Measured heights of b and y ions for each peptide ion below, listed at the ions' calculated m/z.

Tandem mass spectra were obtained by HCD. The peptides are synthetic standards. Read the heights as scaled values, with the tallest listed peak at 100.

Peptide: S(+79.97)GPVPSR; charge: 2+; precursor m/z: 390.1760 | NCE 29
175.119	10	y(1)
262.151	2	y(2)
278.166	14	y(5)²⁺
322.080	2	b(3)
359.204	100	y(3)
458.272	94	y(4)
555.325	17	y(5)
612.346	16	y(6)

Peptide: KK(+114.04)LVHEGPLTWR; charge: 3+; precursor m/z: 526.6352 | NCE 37
175.119	29	y(1)
186.124	1	b(2)²⁺
336.695	7	y(5)²⁺
360.729	15	b(5)²⁺
371.240	10	b(2)
425.251	8	b(6)²⁺
453.761	8	b(7)²⁺
462.246	27	y(3)
484.324	8	b(3)
498.257	17	y(8)²⁺
547.791	3	y(9)²⁺
575.330	22	y(4)
583.393	32	b(4)
604.333	3	y(10)²⁺
672.383	41	y(5)
720.452	10	b(5)
725.402	5	y(11)²⁺
729.404	100	y(6)
858.447	57	y(7)
995.506	13	y(8)
1094.574	4	y(9)

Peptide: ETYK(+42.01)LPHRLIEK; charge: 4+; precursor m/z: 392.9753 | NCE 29
147.113	16	y(1)
276.155	6	y(2)
298.184	7	y(7)³⁺
329.716	1	y(5)²⁺
335.878	3	y(8)³⁺
389.239	4	y(3)
392.580	10	y(9)³⁺
398.245	23	y(6)²⁺
446.772	100	y(7)²⁺
446.935	17	y(10)³⁺
502.324	2	y(4)
503.314	25	y(8)²⁺
588.367	18	y(9)²⁺
658.425	6	y(5)
669.898	2	y(10)²⁺
795.484	9	y(6)
892.536	11	y(7)

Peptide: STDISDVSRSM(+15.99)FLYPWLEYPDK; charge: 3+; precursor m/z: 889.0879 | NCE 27
147.113	5	y(1)
189.087	22	b(2)
304.114	65	b(3)
359.193	26	y(3)
417.198	19	b(4)
522.256	21	y(4)
524.261	47	y(8)²⁺
598.267	9	b(11)²⁺
605.793	15	y(9)²⁺
651.298	9	y(5)
671.801	13	b(12)²⁺
764.383	13	y(6)
950.462	12	y(7)
961.458	11	b(9)
974.469	21	y(15)²⁺
1024.003	9	y(16)²⁺
1047.515	100	y(8)
1072.504	9	b(18)²⁺
1081.517	15	y(17)²⁺
1125.033	55	y(18)²⁺
1181.575	18	y(19)²⁺
1202.562	10	b(20)²⁺
1210.578	25	y(9)
1239.088	20	y(20)²⁺
1455.678	15	b(13)

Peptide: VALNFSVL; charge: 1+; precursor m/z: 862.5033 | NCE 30
171.113	78	b(2)
231.170	24	y(2)
284.197	73	b(3)
318.202	11	y(3)
398.240	100	b(4)
465.271	12	y(4)
545.308	94	b(5)
579.314	8	y(5)
632.340	44	b(6)
731.409	25	b(7)

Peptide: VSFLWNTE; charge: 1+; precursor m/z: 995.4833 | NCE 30
187.108	8	b(2)
249.108	22	y(2)
334.176	100	b(3)
363.151	13	y(3)
447.260	67	b(4)
549.230	15	y(4)
633.340	50	b(5)
747.382	15	b(6)